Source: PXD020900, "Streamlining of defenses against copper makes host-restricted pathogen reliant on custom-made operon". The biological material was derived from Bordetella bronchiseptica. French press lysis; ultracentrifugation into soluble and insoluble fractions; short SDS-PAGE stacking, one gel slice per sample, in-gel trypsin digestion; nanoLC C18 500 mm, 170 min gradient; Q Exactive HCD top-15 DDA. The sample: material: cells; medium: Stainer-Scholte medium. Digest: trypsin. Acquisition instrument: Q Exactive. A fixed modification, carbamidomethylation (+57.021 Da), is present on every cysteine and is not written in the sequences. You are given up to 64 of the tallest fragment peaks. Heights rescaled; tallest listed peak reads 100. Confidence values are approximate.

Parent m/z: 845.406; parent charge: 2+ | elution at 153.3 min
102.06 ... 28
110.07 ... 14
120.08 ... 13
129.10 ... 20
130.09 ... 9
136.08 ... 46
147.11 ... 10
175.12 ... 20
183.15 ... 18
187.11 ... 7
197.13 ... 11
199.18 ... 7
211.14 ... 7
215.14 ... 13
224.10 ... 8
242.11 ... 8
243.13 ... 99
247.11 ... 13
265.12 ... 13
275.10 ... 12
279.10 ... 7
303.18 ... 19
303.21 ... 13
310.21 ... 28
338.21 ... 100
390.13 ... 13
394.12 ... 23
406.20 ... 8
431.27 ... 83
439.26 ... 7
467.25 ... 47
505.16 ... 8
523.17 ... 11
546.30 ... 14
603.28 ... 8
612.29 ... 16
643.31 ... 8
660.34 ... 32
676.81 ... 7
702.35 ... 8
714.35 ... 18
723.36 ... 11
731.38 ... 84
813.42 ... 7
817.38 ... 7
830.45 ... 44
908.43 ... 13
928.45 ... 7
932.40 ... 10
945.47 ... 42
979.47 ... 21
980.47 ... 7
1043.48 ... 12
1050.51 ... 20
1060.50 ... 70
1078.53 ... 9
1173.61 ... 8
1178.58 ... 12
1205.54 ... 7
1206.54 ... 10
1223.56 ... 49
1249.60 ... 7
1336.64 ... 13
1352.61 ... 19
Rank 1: [Gln->pyro-Glu]-QLLEYDDVANDQRK
Confidence: 99%
Competing matches: none in contention
Theoretical neutral mass: 1688.8006 Da
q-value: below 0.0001
Source protein: Protein translocase subunit SecA (secA, Q7WFT1)
Precursor neutral mass: 1688.797 Da
Interpreted peaks: {"147.11": "y1", "303.21": "y2", "431.27": "y3", "546.30": "y4", "660.34": "y5", "731.38": "y6", "830.45": "y7", "945.47": "y8", "1060.50": "y9", "1223.56": "y10", "612.29": "y10^2", "1352.61": "y11", "676.81": "y11^2", "338.21": "b3", "467.25": "b4", "129.10": "y1-H2O", "130.09": "y1-NH3", "643.31": "y5-NH3", "714.35": "y6-NH3", "813.42": "y7-NH3", "928.45": "y8-NH3", "1043.48": "y9-NH3", "1205.54": "y10-H2O", "1206.54": "y10-NH3", "603.28": "y10-H2O^2", "197.13": "a2", "310.21": "a3", "439.26": "a4", "215.14": "int. LE-CO", "243.13": "int. LE", "279.10": "int. YD", "394.12": "int. YDD", "406.20": "int. LEY", "523.17": "int. EYDD", "102.06": "Imm-E", "136.08": "Imm-Y"}